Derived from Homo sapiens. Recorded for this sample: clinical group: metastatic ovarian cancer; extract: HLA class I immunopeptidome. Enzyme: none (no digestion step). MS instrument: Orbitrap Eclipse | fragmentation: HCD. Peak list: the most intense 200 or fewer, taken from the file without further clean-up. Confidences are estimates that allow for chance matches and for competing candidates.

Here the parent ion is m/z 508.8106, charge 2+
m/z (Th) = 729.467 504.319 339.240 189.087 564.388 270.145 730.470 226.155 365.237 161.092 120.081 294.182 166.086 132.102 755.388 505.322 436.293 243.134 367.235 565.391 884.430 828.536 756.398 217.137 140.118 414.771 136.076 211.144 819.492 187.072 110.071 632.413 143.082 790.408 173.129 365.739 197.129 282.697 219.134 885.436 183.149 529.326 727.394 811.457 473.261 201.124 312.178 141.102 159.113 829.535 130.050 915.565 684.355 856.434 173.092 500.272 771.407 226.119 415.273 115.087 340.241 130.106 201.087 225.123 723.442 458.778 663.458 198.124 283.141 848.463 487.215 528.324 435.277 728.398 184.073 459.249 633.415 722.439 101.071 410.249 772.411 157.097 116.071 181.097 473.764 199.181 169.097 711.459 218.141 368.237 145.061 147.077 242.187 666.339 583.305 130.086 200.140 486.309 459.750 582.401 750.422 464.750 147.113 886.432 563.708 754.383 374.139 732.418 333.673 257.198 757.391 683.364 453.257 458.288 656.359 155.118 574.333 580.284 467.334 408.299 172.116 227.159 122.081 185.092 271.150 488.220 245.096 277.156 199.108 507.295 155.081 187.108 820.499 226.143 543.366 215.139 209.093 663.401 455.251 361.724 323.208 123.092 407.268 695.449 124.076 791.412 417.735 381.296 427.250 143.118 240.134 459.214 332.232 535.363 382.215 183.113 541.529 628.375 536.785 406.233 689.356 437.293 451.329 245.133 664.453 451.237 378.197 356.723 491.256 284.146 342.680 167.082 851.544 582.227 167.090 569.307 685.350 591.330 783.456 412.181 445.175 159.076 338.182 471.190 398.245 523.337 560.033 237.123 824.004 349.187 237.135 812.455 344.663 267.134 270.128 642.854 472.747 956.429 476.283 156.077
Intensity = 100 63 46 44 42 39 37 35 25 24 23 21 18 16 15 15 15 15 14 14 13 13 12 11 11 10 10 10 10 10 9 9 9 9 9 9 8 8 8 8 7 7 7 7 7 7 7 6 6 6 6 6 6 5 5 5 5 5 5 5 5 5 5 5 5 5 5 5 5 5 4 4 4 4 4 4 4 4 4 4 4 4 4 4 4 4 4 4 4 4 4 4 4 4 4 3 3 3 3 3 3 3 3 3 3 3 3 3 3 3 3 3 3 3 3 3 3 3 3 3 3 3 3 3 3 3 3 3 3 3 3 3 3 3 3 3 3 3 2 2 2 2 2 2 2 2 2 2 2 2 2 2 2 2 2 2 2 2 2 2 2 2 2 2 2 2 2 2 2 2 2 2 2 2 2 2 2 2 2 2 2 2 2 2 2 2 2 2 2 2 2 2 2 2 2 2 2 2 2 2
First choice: TSVPKPLKF (99%)
Modifications: none | Chemical formula: C49H81N11O12 | Precursor mass error: +0.0 ppm | Protein: 26S proteasome non-ATPase regulatory subunit 2 (PSMD2, Q13200) | Residues: 90-98 | Species: Homo sapiens | Observed mass: 1015.607 Da | Stretches of unproven order: none
Annotated peaks: {"166.086": "y1", "294.182": "y2", "407.268": "y3", "504.319": "y4", "632.413": "y5", "729.467": "y6", "365.237": "y6(2+)", "828.536": "y7", "414.771": "y7(2+)", "915.565": "y8", "458.288": "y8(2+)", "189.087": "b2", "723.442": "b7", "851.544": "b8", "277.156": "y2-NH3", "486.309": "y4-H2O", "356.723": "y6-NH3(2+)", "270.145": "b3-H2O", "161.092": "a2", "695.449": "a7", "323.208": "PKP internal", "339.240": "KPL internal", "436.293": "PKPL internal", "467.334": "KPLK internal", "564.388": "PKPLK internal", "120.081": "Imm-F", "167.090": "y1 iso1", "271.150": "b3-H2O iso1", "340.241": "KPL internal iso1", "365.739": "y6(2+) iso1", "415.273": "y7(2+) iso1", "437.293": "PKPL internal iso1", "505.322": "y4 iso1", "565.391": "PKPLK internal iso1", "633.415": "y5 iso1", "730.470": "y6 iso1", "829.535": "y7 iso1"}